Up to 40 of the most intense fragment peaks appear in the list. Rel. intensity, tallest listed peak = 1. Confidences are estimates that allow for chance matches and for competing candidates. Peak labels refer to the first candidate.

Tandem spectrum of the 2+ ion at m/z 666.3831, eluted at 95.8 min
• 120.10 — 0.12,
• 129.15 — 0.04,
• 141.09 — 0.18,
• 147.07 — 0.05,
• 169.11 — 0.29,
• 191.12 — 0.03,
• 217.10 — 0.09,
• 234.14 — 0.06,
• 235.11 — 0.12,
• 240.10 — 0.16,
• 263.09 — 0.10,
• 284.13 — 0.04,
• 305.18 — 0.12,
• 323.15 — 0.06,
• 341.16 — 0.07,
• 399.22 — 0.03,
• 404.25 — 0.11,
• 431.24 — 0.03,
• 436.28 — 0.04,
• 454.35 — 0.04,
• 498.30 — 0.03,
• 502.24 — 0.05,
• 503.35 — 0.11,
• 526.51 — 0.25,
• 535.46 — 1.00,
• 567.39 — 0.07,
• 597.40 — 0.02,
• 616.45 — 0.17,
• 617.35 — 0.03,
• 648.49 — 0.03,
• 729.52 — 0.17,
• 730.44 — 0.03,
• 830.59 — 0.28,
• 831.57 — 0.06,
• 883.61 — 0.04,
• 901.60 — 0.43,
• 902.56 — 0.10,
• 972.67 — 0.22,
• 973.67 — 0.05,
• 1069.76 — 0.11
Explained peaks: 147.07 (y1 +K), 234.14 (y2 +S), 305.18 (y3 +A), 404.25 (y4 +V), 503.35 (y5 +V), 616.45 (y6 +L), 729.52 (y7 +L), 830.59 (y8 +T), 901.60 (y9 +A), 972.67 (y10 +A), 1069.76 (y11 +P), 535.46 (y11^2), 263.09 (b2 +FD), 431.24 (b4 +PA), 502.24 (b5 +A), 129.15 (y1-H2O), 217.10 (y2-NH3), 883.61 (y9-H2O), 526.51 (y11-H2O^2), 235.11 (a2), 617.35 (y6+i), 730.44 (y7+i), 831.57 (y8+i), 902.56 (y9+i), 973.67 (y10+i)
Leading candidate: FDPAATLLVVASK (0.99)
PTMs: none; Calculated monoisotopic mass: 1330.7497 Da; Bond coverage: 11 of 12; From protein: Glucose-6-phosphate isomerase (pgi, A0ABU5LUE8); Protein positions: 172-184

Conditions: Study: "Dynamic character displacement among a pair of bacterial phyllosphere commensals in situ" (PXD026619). Species in the dataset: Rhizobium sp. Leaf68 and Sphingomonas sp. Leaf257. Protein digestion was performed with trypsin. Instrument: Orbitrap Fusion (fragmentation by HCD). Low-resolution MS/MS; allow 0.5 m/z on fragment masses.